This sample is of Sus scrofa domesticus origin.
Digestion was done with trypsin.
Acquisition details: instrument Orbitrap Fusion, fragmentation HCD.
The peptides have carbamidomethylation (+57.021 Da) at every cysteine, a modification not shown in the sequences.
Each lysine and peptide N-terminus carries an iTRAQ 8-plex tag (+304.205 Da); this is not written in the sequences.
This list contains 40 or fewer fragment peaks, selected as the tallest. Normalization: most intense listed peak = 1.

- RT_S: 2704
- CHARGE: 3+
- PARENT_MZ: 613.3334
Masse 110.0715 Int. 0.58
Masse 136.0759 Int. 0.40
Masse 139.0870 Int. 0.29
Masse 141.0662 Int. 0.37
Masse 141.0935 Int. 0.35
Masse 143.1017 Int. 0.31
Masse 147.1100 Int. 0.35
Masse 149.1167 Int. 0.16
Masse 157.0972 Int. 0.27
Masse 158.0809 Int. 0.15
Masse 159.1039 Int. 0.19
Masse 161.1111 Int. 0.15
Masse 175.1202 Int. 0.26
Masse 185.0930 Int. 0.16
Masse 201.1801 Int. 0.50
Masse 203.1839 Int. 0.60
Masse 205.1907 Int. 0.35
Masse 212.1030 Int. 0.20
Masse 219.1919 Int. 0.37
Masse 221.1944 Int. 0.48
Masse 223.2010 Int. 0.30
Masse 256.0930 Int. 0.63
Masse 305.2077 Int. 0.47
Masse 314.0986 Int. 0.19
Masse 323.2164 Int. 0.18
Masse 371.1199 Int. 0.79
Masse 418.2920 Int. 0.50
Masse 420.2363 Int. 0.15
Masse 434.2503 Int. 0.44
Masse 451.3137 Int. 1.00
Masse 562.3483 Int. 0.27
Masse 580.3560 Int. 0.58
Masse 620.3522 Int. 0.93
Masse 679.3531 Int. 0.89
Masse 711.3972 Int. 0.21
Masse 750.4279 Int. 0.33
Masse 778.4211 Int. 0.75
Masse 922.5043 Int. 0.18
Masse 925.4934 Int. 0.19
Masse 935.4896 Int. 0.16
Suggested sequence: ESTGVFTTMEK [99%]
PTMs: only the fixed ones
Chemical formula: C66[13C]14H132N18[15N]2O26S
Calculated monoisotopic mass: 1836.9753 Da
Mass error: +1.7 ppm
Bonds covered: 7 of 10
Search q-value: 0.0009
Stretches of unproven order: S2-G4
Assigned peaks: 451.3137 y1; 679.3531 b4; 778.4211 b5; 580.3560 y2; 434.2503 b1; 750.4279 a5; 562.3483 y2-H2O; 711.3972 y3; 925.4934 b6